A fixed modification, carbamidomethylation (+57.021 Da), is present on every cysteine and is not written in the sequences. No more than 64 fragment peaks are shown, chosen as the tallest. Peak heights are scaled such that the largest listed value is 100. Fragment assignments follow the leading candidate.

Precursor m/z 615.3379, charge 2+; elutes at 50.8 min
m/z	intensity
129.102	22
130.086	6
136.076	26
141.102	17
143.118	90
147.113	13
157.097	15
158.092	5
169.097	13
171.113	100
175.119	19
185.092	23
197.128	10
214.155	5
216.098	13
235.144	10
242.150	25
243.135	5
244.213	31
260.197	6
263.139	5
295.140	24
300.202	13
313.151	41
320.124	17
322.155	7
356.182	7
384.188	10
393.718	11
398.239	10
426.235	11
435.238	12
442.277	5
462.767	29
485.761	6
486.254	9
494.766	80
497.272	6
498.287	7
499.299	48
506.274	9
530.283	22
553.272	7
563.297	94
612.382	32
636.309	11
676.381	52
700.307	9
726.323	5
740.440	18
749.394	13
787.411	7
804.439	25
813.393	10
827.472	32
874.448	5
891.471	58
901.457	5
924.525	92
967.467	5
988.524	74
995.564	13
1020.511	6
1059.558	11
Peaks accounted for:
internal AP-CO 141.102
a2+ 143.118
internal PS-CO 157.097
y1-NH3+ 158.092
internal AP 169.097
b2+ 171.113
y1+ 175.119
internal PS 185.092
a3+ 214.155
internal SQ 216.098
b3+ 242.150
internal PSQ-H2O 295.140
internal PSQ 313.151
y2+ 322.155
internal APSQ 384.188
a5+ 398.239
b5+ 426.235
y3+ 435.238
y4-CH4SO+ 442.277
y9-CH4SO++ 462.767
y9-H2O++ 485.761
y9-NH3++ 486.254
y9++ 494.766
y10-CH4SO++ 498.287
y5-CH4SO+ 499.299
y4+ 506.274
y10++ 530.283
y5+ 563.297
y6-CH4SO+ 612.382
y6+ 676.381
y7-CH4SO+ 740.440
y7-NH3+ 787.411
y7+ 804.439
y8-CH4SO+ 827.472
y8-NH3+ 874.448
y8+ 891.471
y9-CH4SO+ 924.525
y9+ 988.524
y10-CH4SO+ 995.564
y10+ 1059.558
Suggested sequence: GIAPSQIGAIM(ox)R, 0.99
PTMs: oxidation on M11
Share of listed intensity explained: 82%
Backbone bonds with an ion: 10 of 11
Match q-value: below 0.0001
Observed mass: 1228.661 Da
Stretches of unproven order: G1-I2

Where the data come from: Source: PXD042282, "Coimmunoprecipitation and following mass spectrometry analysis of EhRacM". Sample species: Entamoeba histolytica HM-1:IMSS. The sample: strain: HM-1:IMSS; material: trophozoites; genotype: HA-EhRacM overexpression; treatment: DSP crosslinking; medium: BIS medium; extract: anti-HA co-immunoprecipitation eluate. The peptides result from digestion with trypsin. Run on Orbitrap Fusion Lumos.